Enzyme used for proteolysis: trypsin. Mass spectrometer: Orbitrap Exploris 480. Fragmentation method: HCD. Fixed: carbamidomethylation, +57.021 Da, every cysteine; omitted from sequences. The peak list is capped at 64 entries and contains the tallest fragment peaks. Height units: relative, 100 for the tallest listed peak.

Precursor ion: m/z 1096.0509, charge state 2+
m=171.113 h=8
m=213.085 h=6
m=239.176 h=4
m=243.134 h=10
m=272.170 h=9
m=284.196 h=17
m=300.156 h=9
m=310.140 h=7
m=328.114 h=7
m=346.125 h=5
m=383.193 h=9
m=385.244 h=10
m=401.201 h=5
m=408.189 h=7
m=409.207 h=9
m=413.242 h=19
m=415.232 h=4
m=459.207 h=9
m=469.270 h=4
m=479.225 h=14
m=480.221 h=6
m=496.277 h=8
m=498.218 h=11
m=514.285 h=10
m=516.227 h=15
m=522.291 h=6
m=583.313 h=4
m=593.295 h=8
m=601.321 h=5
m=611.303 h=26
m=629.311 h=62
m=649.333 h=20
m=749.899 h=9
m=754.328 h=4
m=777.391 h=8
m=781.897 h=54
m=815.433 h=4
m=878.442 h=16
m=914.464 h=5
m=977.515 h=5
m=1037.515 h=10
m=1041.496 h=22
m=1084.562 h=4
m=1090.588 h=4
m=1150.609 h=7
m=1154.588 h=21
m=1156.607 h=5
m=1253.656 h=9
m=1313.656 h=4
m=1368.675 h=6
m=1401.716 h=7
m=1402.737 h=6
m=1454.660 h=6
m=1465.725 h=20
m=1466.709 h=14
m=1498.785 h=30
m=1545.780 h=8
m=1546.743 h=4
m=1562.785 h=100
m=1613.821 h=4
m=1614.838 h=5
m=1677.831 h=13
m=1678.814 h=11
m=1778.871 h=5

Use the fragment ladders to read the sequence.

The precursor at m/z 1096.0509, charge 2+, has a neutral mass of 2190.087 Da.

The y series goes from the C-terminus, and its starting value is water plus a proton (19.018):
y ion 408.189: +389.171 = a stretch of undetermined residues
y ion 479.225: +71.036 = A
y ion 649.333: +170.108 = perhaps A + V, or G + L/I (order unknown)
y ion 777.391: +128.058 = Q
y ion 878.442: +101.051 = T
y ion 1041.496: +163.054 = Y
y ion 1154.588: +113.092 = L/I
y ion 1253.656: +99.068 = V
y ion 1368.675: +115.019 = D
y ion 1465.725: +97.050 = P
y ion 1562.785: +97.060 = P
y ion 1677.831: +115.046 = D
y ion 1778.871: +101.040 = T
Last y ion to whole peptide (MH+): 412.22 = a stretch of undetermined residues

b series | from N-terminus | start H+ (1.007):
b2 171.113: +170.106 = perhaps A + V, or G + L/I (order unknown)
b3 284.196: +113.083 = L/I
b4 413.242: +129.046 = E
b5 514.285: +101.043 = T
b6 629.311: +115.026 = D
b ion 1037.515: +408.204 = a stretch of undetermined residues
b ion 1150.609: +113.094 = L/I
b ion 1313.656: +163.047 = Y

Putting the steps together: (170.106 Da)LETDPPDVLYTQ(170.108 Da)A(389.171 Da). This is not a full sequence. Leu and Ile weigh the same, so both are written L.

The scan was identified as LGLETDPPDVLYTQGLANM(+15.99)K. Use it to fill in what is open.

170.106: LG, 170.106 by calculation
170.108: GL, 170.106 by calculation
389.171: NM(+15.99)K, 389.173 by calculation
The peptide's calculated mass is 2190.088 Da.

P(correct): 99%
Assigned peaks: b2 171.113, DP internal 213.085, LE internal 243.134, b3 284.196, GLE internal 300.156, DPP internal 310.140, ETD-H2O internal 328.114, ETD internal 346.125, a4 385.244, GLET internal 401.201, y3 408.189, PPDV internal 409.207, b4 413.242, y4-CH4SO 415.232, LETD internal 459.207, y4 479.225, b5-H2O 496.277, b5 514.285, PPDVL internal 522.291, a6 601.321, b6-H2O 611.303, b6 629.311, y6 649.333, y14-CH4SO++ 749.899, y7 777.391, y14++ 781.897, y8 878.442, b10 1037.515, y9 1041.496, y10-CH4SO 1090.588, b11 1150.609, y10 1154.588, y11 1253.656, b12 1313.656, y12 1368.675, y13 1465.725, y14-CH4SO 1498.785, y14-NH3 1545.780, y14 1562.785, y15-CH4SO 1613.821, y15-CH4SO 13C 1614.838, y15 1677.831, y16 1778.871